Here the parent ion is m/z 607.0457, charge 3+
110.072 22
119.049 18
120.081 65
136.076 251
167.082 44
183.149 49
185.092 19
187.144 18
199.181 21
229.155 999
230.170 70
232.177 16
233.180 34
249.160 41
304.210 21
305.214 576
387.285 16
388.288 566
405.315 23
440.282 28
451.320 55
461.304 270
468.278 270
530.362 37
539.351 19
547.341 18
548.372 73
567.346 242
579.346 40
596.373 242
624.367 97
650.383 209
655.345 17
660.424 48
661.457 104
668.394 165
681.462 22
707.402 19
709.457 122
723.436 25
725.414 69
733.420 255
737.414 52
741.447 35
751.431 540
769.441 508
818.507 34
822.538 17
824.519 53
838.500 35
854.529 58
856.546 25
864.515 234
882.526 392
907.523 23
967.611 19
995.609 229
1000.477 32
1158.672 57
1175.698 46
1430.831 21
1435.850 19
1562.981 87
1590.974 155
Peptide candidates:
#1 (tmtpro)-YVTTLLYK(tmtpro)PI [0.99]
Formula: C76[13C]14H145N13[15N]4O21 | Monoisotopic mass: 1818.1152 Da | Share of listed intensity explained: 71% | Backbone bonds with an ion: 8 of 9 | Source protein: 5'-AMP-activated protein kinase subunit beta-1 (PRKAB1, A0A9F2WEQ6) | Protein positions: 262-271 | Organism: Python bivittatus | Observed mass: 1818.115 Da
Assigned peaks:
229.155 y2
661.457 y3
824.519 y4
468.278 b1
567.346 b2
668.394 b3
769.441 b4
882.526 b5
995.609 b6
1158.672 b7
1590.974 b8
650.383 b3-H2O
751.431 b4-H2O
864.515 b5-H2O
440.282 a1
539.351 a2
741.447 a4
854.529 a5
967.611 a6
1562.981 a8
530.362 K(tmtpro)P internal
596.373 YK(tmtpro) internal
709.457 LYK(tmtpro) internal
822.538 LLYK(tmtpro) internal
136.076 imm Y
305.214 intact tag

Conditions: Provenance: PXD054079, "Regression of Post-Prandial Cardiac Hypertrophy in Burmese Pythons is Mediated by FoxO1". The sample material stems from Python bivittatus. Experimental condition: material: heart ventricle tissue; mixed: pooled feeding timepoints (TMT multiplex). Protein cleavage by trypsin. Analysis was carried out on Q Exactive HF-X. Peaks come from MaxQuant's processed lists, in which most multiply charged fragments are given as 1+.